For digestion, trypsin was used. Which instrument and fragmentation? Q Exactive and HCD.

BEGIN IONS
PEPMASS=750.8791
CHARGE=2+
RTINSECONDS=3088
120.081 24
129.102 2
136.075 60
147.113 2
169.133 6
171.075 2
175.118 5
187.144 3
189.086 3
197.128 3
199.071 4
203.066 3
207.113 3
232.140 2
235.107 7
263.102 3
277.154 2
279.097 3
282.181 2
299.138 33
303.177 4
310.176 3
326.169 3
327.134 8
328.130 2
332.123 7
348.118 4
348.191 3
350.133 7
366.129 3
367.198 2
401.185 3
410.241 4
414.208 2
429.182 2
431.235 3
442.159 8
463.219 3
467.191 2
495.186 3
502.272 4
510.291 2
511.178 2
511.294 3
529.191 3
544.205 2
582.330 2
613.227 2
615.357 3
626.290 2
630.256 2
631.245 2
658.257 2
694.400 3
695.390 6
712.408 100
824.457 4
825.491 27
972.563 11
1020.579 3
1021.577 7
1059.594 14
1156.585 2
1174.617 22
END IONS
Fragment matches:
y_1 +R	175.118
y_2 +G	232.140
y_3 +A	303.177
y_4 +Q	431.235
y_5 +A	502.272
y_6 +L	615.357
y_7 +P	712.408
y_8 +L	825.491
y_9 +F	972.563
y_10 +S	1059.594
y_11 +D	1174.617
b_2 +YY	327.134
b_3 +D	442.159
b_4 +S	529.191
y_4-NH3	414.208
y_7-NH3^2	348.191
b_4-H2O	511.178
a_2	299.138
internal DS	203.066
internal SF-CO	207.113
internal SF	235.107
internal YD	279.097
internal PLA	282.181
internal DSF-H2O	332.123
internal YDS-H2O	348.118
internal DSF	350.133
internal YDS	366.129
internal PLAQ	410.241
internal DSFL	463.219
F immonium	120.081
Y immonium	136.075
Match: YYDSFLPLAQAGR (prob. 99%)
Precursor error: +1.8 ppm
Matched intensity: 80%
Residues the ladder does not order: none